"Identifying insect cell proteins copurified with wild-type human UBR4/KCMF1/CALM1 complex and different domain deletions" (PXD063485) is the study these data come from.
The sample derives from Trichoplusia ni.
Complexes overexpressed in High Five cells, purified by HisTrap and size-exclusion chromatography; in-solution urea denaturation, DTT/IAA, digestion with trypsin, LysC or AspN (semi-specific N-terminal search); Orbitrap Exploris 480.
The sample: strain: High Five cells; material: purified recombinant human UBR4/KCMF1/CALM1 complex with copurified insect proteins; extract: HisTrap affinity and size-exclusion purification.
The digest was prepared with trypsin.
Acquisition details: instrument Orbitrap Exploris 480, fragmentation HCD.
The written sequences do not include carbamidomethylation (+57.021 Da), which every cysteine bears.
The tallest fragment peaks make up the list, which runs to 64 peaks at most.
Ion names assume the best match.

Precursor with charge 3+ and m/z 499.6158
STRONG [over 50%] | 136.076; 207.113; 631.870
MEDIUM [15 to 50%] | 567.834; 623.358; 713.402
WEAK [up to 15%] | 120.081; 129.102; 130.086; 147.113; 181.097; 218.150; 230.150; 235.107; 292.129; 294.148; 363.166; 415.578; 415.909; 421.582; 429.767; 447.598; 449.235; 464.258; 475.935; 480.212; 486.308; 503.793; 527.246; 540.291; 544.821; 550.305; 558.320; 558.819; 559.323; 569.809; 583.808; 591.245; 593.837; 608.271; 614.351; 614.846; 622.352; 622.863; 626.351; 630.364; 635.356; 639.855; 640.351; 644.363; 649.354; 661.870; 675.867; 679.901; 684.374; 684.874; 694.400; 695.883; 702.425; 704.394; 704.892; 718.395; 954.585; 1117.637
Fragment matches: 147.113 is y(1), 218.150 is y(2), 702.425 is y(7), 429.767 is y(8)^2, 486.308 is y(9)^2, 631.870 is y(11)^2, 421.582 is y(11)^3, 713.402 is y(12)^2, 475.935 is y(12)^3, 235.107 is b(2), 363.166 is b(3), 540.291 is b(9)^2, 583.808 is b(10)^2, 640.351 is b(11)^2, 675.867 is b(12)^2, 129.102 is y(1)-18, 130.086 is y(1)-17, 954.585 is y(9)-17, 1117.637 is y(10)-17, 559.323 is y(10)-17^2, 622.863 is y(11)-18^2, 623.358 is y(11)-17^2, 704.394 is y(12)-18^2, 704.892 is y(12)-17^2, 207.113 is a(2), 292.129 is internal-YQ, 136.076 is imm Y
Sequence: AYQYLRGARSIAK
Reliability: 99%
Elemental formula: C67H109N21O18; Mass error: -0.3 ppm; Explained intensity: 71%; Protein's organism: Trichoplusia ni; Neutral mass: 1495.826 Da; Residues whose order the peaks leave open: G7-R9